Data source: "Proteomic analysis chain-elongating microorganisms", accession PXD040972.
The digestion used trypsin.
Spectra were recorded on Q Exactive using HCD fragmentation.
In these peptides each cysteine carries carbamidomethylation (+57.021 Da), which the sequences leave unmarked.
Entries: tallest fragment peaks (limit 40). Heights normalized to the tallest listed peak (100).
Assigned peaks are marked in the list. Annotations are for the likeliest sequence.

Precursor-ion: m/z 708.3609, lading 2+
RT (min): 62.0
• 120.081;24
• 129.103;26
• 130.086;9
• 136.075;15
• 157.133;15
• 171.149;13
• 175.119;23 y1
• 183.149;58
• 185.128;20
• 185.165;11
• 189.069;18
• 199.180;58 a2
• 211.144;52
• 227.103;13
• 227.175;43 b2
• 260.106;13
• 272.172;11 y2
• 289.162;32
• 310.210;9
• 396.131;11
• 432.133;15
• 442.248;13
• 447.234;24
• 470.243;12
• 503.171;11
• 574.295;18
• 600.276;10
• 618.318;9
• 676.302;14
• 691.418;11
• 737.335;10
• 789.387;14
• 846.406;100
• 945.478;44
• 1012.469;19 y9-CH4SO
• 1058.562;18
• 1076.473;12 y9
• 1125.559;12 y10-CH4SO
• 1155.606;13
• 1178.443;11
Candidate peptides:
- LIIAEVN(+0.98)DQM(+15.99)PR - 0.25
- LIIAEVNDQ(+0.98)M(+15.99)PR - 0.05
- something unlisted - 0.70
Positional isomers that this scan does not fully resolve.